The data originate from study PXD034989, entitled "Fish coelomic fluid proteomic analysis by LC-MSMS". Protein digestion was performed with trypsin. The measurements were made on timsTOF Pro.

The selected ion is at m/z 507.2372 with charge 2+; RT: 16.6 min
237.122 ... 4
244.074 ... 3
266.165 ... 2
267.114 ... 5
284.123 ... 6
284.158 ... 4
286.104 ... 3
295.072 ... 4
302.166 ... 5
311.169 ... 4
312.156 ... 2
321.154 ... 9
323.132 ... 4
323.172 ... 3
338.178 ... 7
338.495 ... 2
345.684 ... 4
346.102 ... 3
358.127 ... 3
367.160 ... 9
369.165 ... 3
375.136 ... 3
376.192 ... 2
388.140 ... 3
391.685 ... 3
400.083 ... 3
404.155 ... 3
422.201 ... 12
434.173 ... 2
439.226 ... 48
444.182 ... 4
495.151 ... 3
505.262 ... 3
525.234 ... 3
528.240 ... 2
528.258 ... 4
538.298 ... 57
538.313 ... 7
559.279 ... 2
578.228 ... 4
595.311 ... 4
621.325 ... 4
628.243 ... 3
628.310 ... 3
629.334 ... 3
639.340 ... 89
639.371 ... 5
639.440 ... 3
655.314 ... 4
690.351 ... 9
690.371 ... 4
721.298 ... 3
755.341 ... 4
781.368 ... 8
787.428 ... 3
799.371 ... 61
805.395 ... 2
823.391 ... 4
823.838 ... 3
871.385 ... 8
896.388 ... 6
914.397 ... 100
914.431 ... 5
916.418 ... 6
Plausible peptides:
1) VDC(cam)TVTYR [0.99]
Calculated mass: 1012.4648 Da
Protein match: Inter-alpha-trypsin inhibitor heavy chain H3 (LOC116035245, A0A8C9YZJ4)
Position in protein: 63-70
Peak labels:
m/z 914.397: y7
m/z 639.340: y5
m/z 799.371: y6
m/z 538.298: y4
m/z 439.226: y3
m/z 422.201: y3-NH3
m/z 321.154: y2-NH3
m/z 781.368: y6-H2O
m/z 338.178: y2
m/z 896.388: y7-H2O
m/z 302.166: TVT internal
m/z 621.325: y5-H2O
m/z 284.158: TVT-H2O internal
m/z 311.169: y5-H2O++
m/z 375.136: b3